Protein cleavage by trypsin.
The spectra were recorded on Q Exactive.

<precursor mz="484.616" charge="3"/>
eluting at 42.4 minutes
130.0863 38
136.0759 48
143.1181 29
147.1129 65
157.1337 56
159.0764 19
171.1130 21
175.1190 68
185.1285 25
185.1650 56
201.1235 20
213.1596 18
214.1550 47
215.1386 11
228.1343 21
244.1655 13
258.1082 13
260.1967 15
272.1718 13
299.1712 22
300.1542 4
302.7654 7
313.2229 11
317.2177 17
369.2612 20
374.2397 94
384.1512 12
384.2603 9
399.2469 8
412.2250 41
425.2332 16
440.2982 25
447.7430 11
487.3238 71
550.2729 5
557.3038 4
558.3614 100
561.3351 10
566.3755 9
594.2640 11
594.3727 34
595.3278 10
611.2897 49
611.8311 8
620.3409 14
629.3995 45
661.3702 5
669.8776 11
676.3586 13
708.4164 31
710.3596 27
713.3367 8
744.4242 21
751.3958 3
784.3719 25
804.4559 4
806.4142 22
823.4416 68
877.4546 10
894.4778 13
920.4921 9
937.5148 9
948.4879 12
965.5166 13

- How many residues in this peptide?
  15 residues.

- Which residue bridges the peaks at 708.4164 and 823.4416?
  Subtraction gives 115.0252, which matches the residue mass of aspartate (D) (115.0269).

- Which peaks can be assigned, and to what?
  147.1129 [y1 +K]; 260.1967 [y2 +L]; 317.2177 [y3 +G]; 374.2397 [y4 +G]; 487.3238 [y5 +I]; 244.1655 [y5++]; 558.3614 [y6 +A]; 629.3995 [y7 +A]; 744.4242 [y8 +D]; 620.3409 [y13++]; 669.8776 [y14++ +V]; 213.1596 [b2 +LV]; 369.2612 [b3 +R]; 440.2982 [b4 +A]; 594.3727 [b6 +PG]; 708.4164 [b7 +N]; 823.4416 [b8 +D]; 412.2250 [b8++]; 894.4778 [b9 +A]; 447.7430 [b9++]; 965.5166 [b10 +A]; 130.0863 [y1-NH3]; 611.8311 [y13-NH3++]; 661.3702 [y14-NH3++]; 806.4142 [b8-NH3]; 877.4546 [b9-NH3]; 948.4879 [b10-NH3]; 185.1650 [a2]; 566.3755 [a6]; 937.5148 [a10]; 143.1181 [internal IG-CO]; 157.1337 [internal AI-CO]; 171.1130 [internal IG]; 185.1285 [internal AI]; 228.1343 [internal IGG]; 258.1082 [internal DAA]; 299.1712 [internal AIGG]; 384.1512 [internal PGND]

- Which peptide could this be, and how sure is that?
  LVRAPGNDAAIGGLK
Reliability: 0.99

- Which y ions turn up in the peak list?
  y1, y2, y3, y4, y5, y6, y7, y8, y13 and y14.